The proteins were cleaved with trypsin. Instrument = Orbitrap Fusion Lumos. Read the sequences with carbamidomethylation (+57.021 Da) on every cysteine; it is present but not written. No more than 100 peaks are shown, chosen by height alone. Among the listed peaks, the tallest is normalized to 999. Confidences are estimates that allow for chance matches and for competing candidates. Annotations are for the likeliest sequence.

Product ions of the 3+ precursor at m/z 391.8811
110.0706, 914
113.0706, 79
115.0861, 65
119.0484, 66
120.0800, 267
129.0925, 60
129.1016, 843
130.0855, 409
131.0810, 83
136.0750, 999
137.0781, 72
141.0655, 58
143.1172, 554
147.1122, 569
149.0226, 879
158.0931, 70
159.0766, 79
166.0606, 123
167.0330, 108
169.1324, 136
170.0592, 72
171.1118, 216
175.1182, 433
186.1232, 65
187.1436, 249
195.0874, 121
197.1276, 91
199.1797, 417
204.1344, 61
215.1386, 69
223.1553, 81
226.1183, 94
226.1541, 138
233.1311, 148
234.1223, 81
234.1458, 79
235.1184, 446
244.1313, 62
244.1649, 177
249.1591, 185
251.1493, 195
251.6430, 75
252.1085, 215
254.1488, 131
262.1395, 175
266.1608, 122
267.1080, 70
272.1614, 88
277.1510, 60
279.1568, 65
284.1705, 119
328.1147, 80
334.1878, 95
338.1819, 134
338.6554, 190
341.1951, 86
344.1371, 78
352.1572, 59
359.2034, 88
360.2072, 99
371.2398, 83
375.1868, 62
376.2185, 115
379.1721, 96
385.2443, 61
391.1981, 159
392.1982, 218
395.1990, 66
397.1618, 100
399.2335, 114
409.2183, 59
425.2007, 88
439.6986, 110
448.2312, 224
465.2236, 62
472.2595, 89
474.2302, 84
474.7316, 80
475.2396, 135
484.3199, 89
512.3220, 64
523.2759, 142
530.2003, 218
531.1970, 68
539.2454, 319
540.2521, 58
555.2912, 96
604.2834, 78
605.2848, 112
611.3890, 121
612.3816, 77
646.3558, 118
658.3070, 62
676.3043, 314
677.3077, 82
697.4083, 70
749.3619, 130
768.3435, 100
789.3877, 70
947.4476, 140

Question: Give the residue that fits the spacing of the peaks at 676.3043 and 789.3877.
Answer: Delta = 113.0834; match: leucine or isoleucine (L/I) (residue mass 113.0841).

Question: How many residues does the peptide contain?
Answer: Residues: 10.

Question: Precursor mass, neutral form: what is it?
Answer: 1172.621 Da. Working: subtract the proton mass 1.00728 from the m/z, then multiply by 3.

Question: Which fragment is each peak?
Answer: 147.1122 (y1), 262.1395 (y2), 425.2007 (y3), 539.2454 (y4), 676.3043 (y5), 338.6554 (y5^2+), 789.3877 (y6), 395.1990 (y6^2+), 947.4476 (y8), 474.2302 (y8^2+), 385.2443 (b4), 129.1016 (y1-H2O), 130.0855 (y1-NH3), 244.1313 (y2-H2O), 465.2236 (y8-H2O^2+), 199.1797 (a2), 254.1488 (int(IGT-H2O)), 272.1614 (int(IGT)), 409.2183 (int(GTLH)), 530.2003 (int(HNYD)), 110.0706 (Imm-H), 136.0750 (Imm-Y), 137.0781 (Imm-Y isotope), 474.7316 (y8^2+ isotope), 540.2521 (y4 isotope), 677.3077 (y5 isotope)

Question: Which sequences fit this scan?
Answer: IIGTLHNYDK
Assignment confidence: 99%

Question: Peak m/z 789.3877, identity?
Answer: What appears at m/z 789.3877 is y6, namely the last 6 residues (LHNYDK), charge 1+.

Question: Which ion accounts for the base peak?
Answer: Identity of m/z 136.0750: Imm-Y - the immonium ion of tyrosine.

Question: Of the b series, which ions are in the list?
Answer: b4.

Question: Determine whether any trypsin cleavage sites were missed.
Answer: Zero.